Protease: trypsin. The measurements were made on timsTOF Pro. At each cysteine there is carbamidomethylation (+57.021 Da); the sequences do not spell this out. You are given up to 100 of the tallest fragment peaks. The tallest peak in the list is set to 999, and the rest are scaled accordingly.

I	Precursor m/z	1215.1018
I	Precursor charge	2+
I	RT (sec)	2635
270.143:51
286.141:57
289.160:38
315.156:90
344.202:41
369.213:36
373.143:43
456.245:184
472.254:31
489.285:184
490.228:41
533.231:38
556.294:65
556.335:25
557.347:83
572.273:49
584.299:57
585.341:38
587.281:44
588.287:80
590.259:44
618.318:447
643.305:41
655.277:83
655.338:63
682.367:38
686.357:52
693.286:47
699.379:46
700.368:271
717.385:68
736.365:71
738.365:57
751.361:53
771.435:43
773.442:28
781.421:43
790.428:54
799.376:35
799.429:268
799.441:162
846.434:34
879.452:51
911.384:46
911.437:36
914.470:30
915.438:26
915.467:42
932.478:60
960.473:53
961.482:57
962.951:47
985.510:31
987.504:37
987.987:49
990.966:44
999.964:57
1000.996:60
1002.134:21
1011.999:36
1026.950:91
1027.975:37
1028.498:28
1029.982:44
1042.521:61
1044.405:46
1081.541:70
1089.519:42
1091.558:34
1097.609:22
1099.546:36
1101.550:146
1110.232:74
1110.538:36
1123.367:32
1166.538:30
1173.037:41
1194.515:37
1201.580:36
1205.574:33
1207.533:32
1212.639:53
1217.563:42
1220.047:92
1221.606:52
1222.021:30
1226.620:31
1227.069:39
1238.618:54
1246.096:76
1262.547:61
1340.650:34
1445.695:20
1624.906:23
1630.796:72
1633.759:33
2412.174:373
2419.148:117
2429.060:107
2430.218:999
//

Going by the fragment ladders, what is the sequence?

Since the precursor at m/z 1215.1018 has charge 2+, its neutral mass is 2428.189 Da.

y ladder (C-terminus first), start = water + proton (19.018):
y2 289.160: +270.142 = a mass that would fit N + R
y4 489.285: +200.125 = a mass that would fit L/I + S, or T + V
y5 618.318: +129.033 = E
y6 717.385: +99.067 = V
y7 846.434: +129.049 = E
y8 960.473: +114.039 = N
y9 1089.519: +129.046 = E
y10 1217.563: +128.044 = Q
Remainder from the last y ion to MH+: 1211.63 = residues not identified by this step

For the b series, read from the N-terminus and start from a proton (1.007):
b? 286.141: +285.134 = a mass that would fit E + R, or V + W
b? 456.245: +170.104 = a mass that would fit A + V, or G + L/I
b? 587.281: +131.036 = M
b? 700.368: +113.087 = L/I
b? 799.441: +99.073 = V
b? 914.470: +115.029 = D
b? 985.510: +71.040 = A
b? 1042.521: +57.011 = G
b? 1099.546: +57.025 = G
b? 1212.639: +113.093 = L/I

That gives [285.134 Da][170.104 Da]MLVDAGGLQENEVE[200.125 Da][270.142 Da]; these steps do not settle the rest. Read L as L or I.

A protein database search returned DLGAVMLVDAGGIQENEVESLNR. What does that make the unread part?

DLG weighs 285.132, for the gap of 285.134.
AV weighs 170.106, for the gap of 170.104.
SL weighs 200.116, for the gap of 200.125.
NR weighs 270.144, for the gap of 270.142.
Its calculated mass is 2428.190 Da, and the precursor gives 2428.189.

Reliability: 99%
Peaks accounted for: b3+ at 286.141, y2+ at 289.160, VML internal at 344.202, b5+ at 456.245, y4-NH3+ at 472.254, y4+ at 489.285, b6+ at 587.281, y5+ at 618.318, b7-H2O+ at 682.367, y6-H2O+ at 699.379, b7+ at 700.368, y6+ at 717.385, b8-H2O+ at 781.421, b8+ at 799.441, y7+ at 846.434, b9+ at 914.470, y8+ at 960.473, y8+ iso1 at 961.482, b10+ at 985.510, y19-NH3++ at 1028.498, b11+ at 1042.521, b12-H2O+ at 1081.541, y9+ at 1089.519, b12+ at 1099.546, b13+ at 1212.639, y10+ at 1217.563, y15+ at 1630.796